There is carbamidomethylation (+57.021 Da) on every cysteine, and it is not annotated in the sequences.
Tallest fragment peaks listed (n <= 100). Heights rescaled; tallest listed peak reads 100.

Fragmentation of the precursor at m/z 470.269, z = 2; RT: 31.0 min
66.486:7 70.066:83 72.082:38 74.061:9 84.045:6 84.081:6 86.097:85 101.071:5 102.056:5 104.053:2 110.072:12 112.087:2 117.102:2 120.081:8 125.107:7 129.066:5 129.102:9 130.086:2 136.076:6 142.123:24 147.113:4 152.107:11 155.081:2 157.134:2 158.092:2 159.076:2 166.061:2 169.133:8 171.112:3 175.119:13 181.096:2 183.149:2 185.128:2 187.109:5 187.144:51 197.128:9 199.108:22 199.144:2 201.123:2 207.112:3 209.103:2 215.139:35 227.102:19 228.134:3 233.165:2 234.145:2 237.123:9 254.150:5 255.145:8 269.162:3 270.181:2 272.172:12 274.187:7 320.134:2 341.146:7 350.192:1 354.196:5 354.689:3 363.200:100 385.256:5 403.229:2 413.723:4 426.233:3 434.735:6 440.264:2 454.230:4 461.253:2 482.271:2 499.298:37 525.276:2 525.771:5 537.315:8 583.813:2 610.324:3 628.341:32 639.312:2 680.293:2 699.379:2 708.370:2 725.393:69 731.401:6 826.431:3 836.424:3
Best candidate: LTPENLPR
Conf.: 90%
Also possible: none in contention
Mods: none | Chemical formula: C41H70N12O13 | Theoretical neutral mass: 938.5185 Da | Explained intensity: 71% | Species: Myxococcus xanthus | Order taken from the database: none
Matched peaks: 175.119 -> y1, 272.172 -> y2, 385.256 -> y3, 499.298 -> y4, 628.341 -> y5, 725.393 -> y6, 363.200 -> y6++, 413.723 -> y7++, 215.139 -> b2, 158.092 -> y1-NH3, 255.145 -> y2-NH3, 482.271 -> y4-NH3, 610.324 -> y5-H2O, 708.370 -> y6-NH3, 354.196 -> y6-H2O++, 354.689 -> y6-NH3++, 197.128 -> b2-H2O, 187.144 -> a2, 171.112 -> internal-TP-CO, 181.096 -> internal-TP-H2O, 199.108 -> internal-TP, 227.102 -> internal-PE, 228.134 -> internal-NL, 341.146 -> internal-PEN, 454.230 -> internal-PENL, 70.066 -> immonium P, 74.061 -> immonium T, 84.045 -> immonium E-H2O, 86.097 -> immonium L/I, 102.056 -> immonium E, 112.087 -> immonium R-NH3

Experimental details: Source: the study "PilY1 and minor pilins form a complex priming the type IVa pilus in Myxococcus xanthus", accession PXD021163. The sample comes from Myxococcus xanthus DK 1622. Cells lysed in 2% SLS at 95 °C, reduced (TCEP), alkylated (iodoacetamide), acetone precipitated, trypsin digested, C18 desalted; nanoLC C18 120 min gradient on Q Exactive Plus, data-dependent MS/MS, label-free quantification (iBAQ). Experimental condition: strain: DK1622 derivative. The sample was digested using trypsin.